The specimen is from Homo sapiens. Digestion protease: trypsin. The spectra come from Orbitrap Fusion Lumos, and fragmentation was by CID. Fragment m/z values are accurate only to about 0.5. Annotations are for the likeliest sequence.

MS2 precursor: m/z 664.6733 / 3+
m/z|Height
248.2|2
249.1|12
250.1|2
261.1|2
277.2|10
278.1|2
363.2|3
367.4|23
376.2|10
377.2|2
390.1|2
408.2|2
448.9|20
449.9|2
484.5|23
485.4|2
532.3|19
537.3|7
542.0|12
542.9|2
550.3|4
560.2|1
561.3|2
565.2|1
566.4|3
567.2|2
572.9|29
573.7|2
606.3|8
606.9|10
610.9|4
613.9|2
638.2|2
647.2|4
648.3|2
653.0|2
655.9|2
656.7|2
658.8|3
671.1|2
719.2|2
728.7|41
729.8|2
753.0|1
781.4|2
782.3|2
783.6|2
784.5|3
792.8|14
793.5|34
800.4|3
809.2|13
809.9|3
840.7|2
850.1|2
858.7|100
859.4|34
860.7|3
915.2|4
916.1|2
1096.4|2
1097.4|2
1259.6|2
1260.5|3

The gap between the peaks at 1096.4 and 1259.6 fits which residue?
With a residue mass of 163.1, tyrosine (Y) matches the gap of 163.2.

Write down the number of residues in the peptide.
12 residues.

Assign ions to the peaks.
858.7 y(10)^2; 728.7 y(8)^2; 572.9 y(10)^3; 367.4 y(2)^2; 484.5 y(4)^2; 448.9 y(3)^2; 792.8 y(9)^2; 809.2 b(11)^2; 542.0 y(5)^2; 249.1 a(2); 376.2 y(1); 277.2 b(2); 606.3 y(6)^2; 537.3 b(4); 915.2 y(11)^2; 658.8 parent-18^3; 377.2 y(1) iso1; 1096.4 b(9); 1259.6 b(10); 390.1 b(3)-18

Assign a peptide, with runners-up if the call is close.
YLMEEDEDAYK(tmt)K(tmt) [99%]

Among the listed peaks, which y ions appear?
y1, y2, y3, y4, y5, y6, y8, y9, y10 and y11.

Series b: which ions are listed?
b2, b4, b9, b10 and b11.

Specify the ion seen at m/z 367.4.
The signal at m/z 367.4 is annotated y(2)^2: the last 2 residues (KK), charge 2+.

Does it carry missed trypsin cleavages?
1 found, after K11.